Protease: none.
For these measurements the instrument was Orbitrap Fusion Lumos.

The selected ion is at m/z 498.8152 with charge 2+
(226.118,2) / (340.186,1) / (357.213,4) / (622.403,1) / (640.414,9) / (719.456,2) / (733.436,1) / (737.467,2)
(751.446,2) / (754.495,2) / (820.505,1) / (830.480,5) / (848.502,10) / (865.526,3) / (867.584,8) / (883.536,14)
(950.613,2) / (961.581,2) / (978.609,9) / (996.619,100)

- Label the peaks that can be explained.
  * 340.186 = y3-NH3
* 357.213 = y3
* 622.403 = b5-H2O
* 640.414 = b5
* 719.456 = b6-H2O
* 737.467 = b6
* 754.495 = y6
* 848.502 = b7-NH3
* 865.526 = b7
* 867.584 = y7
* 996.619 = parent

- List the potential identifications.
  ELRLKPQL 0.99

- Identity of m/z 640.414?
  m/z 640.414 is due to b5, that is, the first 5 residues (ELRLK), charge 1+.